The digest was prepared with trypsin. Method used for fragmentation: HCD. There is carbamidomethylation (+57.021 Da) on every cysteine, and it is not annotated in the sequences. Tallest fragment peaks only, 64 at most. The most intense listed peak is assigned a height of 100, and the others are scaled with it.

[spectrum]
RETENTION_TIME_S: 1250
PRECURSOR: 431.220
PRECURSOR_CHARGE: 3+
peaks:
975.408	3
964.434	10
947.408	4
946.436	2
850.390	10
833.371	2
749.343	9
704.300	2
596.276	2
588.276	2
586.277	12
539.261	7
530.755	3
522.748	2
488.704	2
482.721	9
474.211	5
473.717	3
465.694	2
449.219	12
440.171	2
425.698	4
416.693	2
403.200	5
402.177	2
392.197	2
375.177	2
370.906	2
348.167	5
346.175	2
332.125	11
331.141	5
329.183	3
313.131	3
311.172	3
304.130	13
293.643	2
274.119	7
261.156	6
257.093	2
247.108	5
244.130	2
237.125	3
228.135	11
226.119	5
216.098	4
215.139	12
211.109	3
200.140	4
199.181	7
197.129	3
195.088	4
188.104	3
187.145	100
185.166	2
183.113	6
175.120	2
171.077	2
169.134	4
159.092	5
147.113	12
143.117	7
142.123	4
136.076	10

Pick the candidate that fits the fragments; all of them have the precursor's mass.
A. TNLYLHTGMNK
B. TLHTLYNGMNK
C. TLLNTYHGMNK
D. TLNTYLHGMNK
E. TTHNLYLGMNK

C, sequence TLLNTYHGMNK.

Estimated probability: 99%
What each peak is:
| m/z | ion |
|---|---|
| 187.145 | a2 |
| 586.277 | y5 |
| 147.113 | y1 |
| 449.219 | y4 |
| 215.139 | b2 |
| 228.135 | internal-LN |
| 136.076 | imm. Y |
| 850.390 | y7 |
| 964.434 | y8 |
| 749.343 | y6 |
| 482.721 | y8++ |
| 539.261 | y9++ |
| 261.156 | y2 |
| 474.211 | y8-NH3++ |
| 947.408 | y8-NH3 |
| 200.140 | internal-LN-CO |
| 425.698 | y7++ |
| 195.088 | internal-HG |
| 216.098 | internal-NT |
| 329.183 | internal-LNT |
| 473.717 | y8-H2O++ |
| 197.129 | b2-H2O |
| 188.104 | internal-NT-CO |
| 311.172 | internal-LNT-H2O |
| 375.177 | y6++ |
| 392.197 | y3 |
| 440.171 | internal-HGMN |
| 293.643 | y5++ |
| 833.371 | y7-NH3 |
| 244.130 | y2-NH3 |
| 402.177 | internal-TYH |
| 416.693 | y7-H2O++ |